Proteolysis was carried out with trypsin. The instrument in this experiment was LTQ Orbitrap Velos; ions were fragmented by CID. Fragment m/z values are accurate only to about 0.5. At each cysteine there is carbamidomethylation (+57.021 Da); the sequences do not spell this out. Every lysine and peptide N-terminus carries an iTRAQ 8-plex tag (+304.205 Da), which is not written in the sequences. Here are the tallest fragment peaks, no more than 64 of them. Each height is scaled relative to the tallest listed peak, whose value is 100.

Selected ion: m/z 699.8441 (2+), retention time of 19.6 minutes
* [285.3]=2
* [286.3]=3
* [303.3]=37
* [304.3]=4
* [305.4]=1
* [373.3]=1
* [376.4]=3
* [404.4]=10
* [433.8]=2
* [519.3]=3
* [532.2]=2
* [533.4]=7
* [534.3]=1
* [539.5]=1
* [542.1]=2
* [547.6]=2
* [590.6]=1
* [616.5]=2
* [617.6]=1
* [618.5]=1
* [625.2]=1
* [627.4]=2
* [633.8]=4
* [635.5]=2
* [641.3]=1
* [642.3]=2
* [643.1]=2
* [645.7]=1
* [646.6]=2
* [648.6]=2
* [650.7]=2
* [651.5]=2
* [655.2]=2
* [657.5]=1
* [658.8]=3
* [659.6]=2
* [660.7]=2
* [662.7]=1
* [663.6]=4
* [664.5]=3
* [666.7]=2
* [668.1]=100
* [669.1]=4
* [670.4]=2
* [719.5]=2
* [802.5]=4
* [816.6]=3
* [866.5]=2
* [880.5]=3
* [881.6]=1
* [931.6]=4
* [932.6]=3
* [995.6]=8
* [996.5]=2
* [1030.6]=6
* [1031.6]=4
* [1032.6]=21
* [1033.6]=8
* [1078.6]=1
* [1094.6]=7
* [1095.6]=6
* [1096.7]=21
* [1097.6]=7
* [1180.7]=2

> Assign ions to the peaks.
303.3 = y_2 +QR | 519.3 = y_4 +TD | 719.5 = y_6 +AE | 866.5 = y_7 +M(+15.99) | 995.6 = y_8 +E | 404.4 = b_1 +V | 533.4 = b_2 +E | 880.5 = b_5 +M(+15.99)AE | 1096.7 = b_7 +TD | 286.3 = y_2-NH3 | 376.4 = a_1 | 534.3 = b_2+i | 881.6 = b_5+i | 996.5 = y_8+i | 1097.6 = b_7+i

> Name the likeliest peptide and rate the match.
1) VEM(+15.99)AETDQR: 0.99

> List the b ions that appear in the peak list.
b1, b2, b5 and b7.

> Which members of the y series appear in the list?
y2, y4, y6, y7 and y8.